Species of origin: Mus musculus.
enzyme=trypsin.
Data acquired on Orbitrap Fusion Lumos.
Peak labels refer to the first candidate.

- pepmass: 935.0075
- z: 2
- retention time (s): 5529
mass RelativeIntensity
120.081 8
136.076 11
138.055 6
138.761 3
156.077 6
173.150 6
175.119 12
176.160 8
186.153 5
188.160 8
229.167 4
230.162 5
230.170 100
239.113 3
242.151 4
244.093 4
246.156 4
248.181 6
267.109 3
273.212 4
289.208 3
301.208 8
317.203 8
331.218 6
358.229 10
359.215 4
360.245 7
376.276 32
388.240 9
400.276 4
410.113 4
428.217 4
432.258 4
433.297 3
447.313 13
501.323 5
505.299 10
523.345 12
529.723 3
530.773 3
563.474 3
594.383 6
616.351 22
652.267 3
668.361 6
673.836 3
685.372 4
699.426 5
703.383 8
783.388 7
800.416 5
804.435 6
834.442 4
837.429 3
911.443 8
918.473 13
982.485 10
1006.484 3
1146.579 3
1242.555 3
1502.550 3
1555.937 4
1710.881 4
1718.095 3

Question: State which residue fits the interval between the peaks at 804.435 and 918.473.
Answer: The gap amounts to 114.038; the matching residue is asparagine (N) at residue mass 114.043.

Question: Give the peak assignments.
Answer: 376.276 y1 +K(tmt), 523.345 y2 +F, 594.383 y3 +A, 317.203 b1 +(tmt)-S, 388.240 b2 +A, 501.323 b3 +L, 616.351 b4 +D, 703.383 b5 +S, 804.435 b6 +T, 918.473 b7 +N, 1146.579 b9 +VE, 685.372 b5-H2O, 289.208 a1, 360.245 a2, 120.081 imm. F, 230.170 whole tag

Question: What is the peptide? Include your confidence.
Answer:
- (tmt)-SALDSTNVEEAFK(tmt) (secure)

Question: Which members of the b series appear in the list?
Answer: b1, b2, b3, b4, b5, b6, b7 and b9.

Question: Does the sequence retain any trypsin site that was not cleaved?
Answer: None present.